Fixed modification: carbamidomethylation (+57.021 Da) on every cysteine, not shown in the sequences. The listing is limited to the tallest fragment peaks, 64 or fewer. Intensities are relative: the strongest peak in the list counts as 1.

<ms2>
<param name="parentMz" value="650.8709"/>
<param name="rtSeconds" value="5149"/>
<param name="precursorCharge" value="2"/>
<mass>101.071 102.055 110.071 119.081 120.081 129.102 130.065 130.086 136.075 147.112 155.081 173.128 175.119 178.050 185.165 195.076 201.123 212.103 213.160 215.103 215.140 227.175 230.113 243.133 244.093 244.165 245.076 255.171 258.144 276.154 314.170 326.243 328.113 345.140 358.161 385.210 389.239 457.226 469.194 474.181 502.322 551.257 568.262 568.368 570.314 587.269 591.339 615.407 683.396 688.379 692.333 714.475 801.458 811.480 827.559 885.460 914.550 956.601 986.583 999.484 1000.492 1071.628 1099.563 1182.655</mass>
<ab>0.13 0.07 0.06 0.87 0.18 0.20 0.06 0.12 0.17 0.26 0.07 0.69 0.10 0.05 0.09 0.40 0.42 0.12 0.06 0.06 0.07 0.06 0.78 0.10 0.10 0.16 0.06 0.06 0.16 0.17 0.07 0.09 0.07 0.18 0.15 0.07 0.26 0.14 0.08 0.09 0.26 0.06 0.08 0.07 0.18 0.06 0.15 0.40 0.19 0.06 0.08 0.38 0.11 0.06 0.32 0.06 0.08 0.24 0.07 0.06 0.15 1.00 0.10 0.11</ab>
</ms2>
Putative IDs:
1. TQDELVLLLEK 0.99
Molecular formula: C58H101N13O20
Share of listed intensity explained: 56%
Backbone bonds with an ion: 9 of 10
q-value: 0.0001
Source protein: ferroxidase (AXG93_411s1030, A0A176VGH6)
Residues: 213-223
Protein's organism: Marchantia polymorpha
Measured neutral mass: 1299.727 Da
Residues whose order the peaks leave open: T1-Q2
Ions assigned: 101.071: immonium Q, 102.055: immonium E, 129.102: y_1-H2O, 130.086: y_1-NH3, 147.112: y_1, 185.165: int LV-CO, 212.103: b_2-H2O, 213.160: int LV, 215.140: int EL-CO, 227.175: int LL, 230.113: b_2, 243.133: int EL, 244.093: int QD, 245.076: int DE, 258.144: y_2-H2O, 276.154: y_2, 326.243: int LVL, 328.113: b_3-NH3, 345.140: b_3, 358.161: int DEL, 389.239: y_3, 457.226: int DELV, 474.181: b_4, 502.322: y_4, 587.269: b_5, 591.339: y_10-H2O 2+, 615.407: y_5, 714.475: y_6, 827.559: y_7, 956.601: y_8, 1071.628: y_9, 1182.655: y_10-NH3

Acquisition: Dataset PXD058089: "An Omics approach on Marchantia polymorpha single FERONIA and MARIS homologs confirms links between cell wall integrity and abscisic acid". Sample from Marchantia polymorpha. Sample conditions: run type: fraction series; material: thallus with rhizoids; pooled conditions: Tak-1, Tak-2, Mpfer-1, Mpmri-1; extract: strong cation exchange fractionation; fraction: SCX fraction 7. Proteins were digested with trypsin. The mass spectrometer used was Q Exactive Plus, with HCD as the fragmentation method.